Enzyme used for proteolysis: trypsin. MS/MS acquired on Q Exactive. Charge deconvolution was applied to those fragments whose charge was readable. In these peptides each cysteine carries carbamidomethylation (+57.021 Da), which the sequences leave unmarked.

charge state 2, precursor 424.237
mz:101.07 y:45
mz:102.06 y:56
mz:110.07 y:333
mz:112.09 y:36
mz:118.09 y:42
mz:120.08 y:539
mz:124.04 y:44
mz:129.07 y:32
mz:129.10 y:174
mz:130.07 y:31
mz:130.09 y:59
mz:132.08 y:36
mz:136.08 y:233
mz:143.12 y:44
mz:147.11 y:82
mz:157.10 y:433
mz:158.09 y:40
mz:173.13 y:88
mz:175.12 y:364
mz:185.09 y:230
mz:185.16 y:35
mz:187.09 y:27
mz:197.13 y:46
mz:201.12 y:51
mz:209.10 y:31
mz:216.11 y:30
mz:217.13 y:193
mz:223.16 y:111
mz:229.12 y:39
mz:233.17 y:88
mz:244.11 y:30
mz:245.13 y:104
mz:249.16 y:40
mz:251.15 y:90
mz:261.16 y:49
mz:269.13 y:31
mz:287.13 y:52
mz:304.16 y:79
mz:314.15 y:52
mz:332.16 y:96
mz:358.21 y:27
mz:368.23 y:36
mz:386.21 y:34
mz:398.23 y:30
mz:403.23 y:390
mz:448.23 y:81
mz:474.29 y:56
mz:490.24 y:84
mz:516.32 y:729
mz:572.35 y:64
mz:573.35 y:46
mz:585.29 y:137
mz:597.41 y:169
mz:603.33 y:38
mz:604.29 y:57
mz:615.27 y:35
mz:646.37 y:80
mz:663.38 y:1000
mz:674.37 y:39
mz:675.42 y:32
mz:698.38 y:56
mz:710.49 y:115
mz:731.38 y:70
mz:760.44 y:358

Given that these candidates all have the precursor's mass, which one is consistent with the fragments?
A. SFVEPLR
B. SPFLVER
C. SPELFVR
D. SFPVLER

Chosen: B (SPFLVER). Matches among the b and y ions: 2 for A, 8 for B, 4 for C and 5 for D.

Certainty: 0.99
Marked peaks: 102.06: imm(E); 112.09: imm(R-NH3); 120.08: imm(F); 157.10: a2; 158.09: y1-NH3; 175.12: y1; 185.09: b2; 201.12: internal-VE-CO; 217.13: internal-PF-CO; 229.12: internal-VE; 233.17: internal-FL-CO; 245.13: internal-PF; 261.16: internal-FL; 287.13: y2-NH3; 304.16: y2; 314.15: b3-H2O; 332.16: b3; 358.21: internal-PFL; 386.21: y3-NH3; 403.23: y3; 516.32: y4; 663.38: y5; 760.44: y6